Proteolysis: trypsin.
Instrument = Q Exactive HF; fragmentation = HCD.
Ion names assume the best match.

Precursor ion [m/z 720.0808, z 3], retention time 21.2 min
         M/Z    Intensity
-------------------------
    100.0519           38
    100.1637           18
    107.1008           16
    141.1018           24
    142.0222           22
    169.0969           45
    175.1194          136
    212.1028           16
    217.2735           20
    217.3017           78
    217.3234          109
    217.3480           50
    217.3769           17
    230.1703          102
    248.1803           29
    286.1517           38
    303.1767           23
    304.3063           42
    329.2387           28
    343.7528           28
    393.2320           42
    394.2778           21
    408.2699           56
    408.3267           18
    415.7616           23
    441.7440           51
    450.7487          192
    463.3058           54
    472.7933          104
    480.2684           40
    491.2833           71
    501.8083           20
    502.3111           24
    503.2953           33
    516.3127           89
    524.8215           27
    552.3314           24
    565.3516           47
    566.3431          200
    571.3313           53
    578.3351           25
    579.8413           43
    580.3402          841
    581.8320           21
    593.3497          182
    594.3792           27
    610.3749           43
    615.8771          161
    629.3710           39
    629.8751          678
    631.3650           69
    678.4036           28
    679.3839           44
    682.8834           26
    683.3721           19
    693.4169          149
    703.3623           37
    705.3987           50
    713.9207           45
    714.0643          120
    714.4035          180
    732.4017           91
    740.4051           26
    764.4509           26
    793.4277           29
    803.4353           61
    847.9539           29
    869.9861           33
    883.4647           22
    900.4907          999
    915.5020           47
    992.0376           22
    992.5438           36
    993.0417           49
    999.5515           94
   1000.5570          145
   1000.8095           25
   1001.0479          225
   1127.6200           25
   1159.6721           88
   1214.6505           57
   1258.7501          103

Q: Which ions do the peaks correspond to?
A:
141.1018 int. PA-CO
169.0969 int. PA
175.1194 y1
230.1703 intact tag
286.1517 y2-NH3
303.1767 y2
329.2387 b1
343.7528 b2^2
408.2699 b3^2
441.7440 y8-H2O^2
450.7487 y8^2
472.7933 b4^2
491.2833 y9-H2O^2
503.2953 y4
516.3127 b5^2
571.3313 b6-H2O^2
580.3402 b6^2
629.8751 b7^2
678.4036 b8^2
705.3987 b9-NH3^2
713.9207 b9^2
714.4035 prec-NH3^3
732.4017 y6
764.4509 b10^2
803.4353 y7
869.9861 b12-H2O^2
883.4647 y8-NH3
900.4907 y8
915.5020 y14^2
999.5515 y9
1127.6200 y10
1159.6721 b6
1214.6505 y11
1258.7501 b7

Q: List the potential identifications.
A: {"[+229.1629]-VK[+229.1629]EESQVPATQTVQR": "99%"}

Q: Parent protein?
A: A-kinase anchor protein 12 (Akap12, Q5QD51), residues 1029 to 1043.